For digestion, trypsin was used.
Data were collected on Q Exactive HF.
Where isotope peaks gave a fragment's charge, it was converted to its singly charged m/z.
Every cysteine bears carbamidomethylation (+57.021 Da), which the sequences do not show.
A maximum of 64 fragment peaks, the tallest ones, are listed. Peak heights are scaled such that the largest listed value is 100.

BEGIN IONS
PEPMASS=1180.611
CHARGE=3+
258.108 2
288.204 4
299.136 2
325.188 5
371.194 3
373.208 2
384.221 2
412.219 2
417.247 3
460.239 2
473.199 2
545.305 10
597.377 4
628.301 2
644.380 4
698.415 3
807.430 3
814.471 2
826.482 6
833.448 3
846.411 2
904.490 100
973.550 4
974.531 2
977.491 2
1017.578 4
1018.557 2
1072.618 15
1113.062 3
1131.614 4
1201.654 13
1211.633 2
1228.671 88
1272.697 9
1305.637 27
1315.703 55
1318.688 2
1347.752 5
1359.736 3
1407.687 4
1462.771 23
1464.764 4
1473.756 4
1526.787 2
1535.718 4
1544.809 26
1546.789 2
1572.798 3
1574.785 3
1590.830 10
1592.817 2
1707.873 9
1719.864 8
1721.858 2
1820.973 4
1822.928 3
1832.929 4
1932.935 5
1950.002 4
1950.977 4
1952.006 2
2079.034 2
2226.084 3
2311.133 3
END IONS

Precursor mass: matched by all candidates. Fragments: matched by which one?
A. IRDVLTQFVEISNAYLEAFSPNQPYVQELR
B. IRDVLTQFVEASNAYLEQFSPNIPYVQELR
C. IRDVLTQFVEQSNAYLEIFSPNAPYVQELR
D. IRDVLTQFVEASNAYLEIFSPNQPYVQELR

Answer: B

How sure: very strong, 99%
What each peak is: {"288.20": "y2", "417.25": "y3", "545.31": "y4", "644.38": "y5", "807.43": "y6", "904.49": "y7", "1017.58": "y8", "1131.61": "y9", "1228.67": "y10", "1315.70": "y11", "1462.77": "y12", "1590.83": "y13", "1719.86": "y14", "1832.93": "y15", "597.38": "b5", "698.42": "b6", "826.48": "b7", "973.55": "b8", "1072.62": "b9", "1201.65": "b10", "1272.70": "b11", "1359.74": "b12", "1473.76": "b13", "1544.81": "b14", "1707.87": "b15", "1820.97": "b16", "1950.00": "b17", "1113.06": "b19 2+", "1318.69": "b23 2+", "1211.63": "y10-NH3", "1572.80": "y13-H2O", "1526.79": "b14-H2O", "258.11": "internal-EQ", "299.14": "internal-SPN", "325.19": "internal-PNI", "371.19": "internal-LEQ", "412.22": "internal-SPNI"}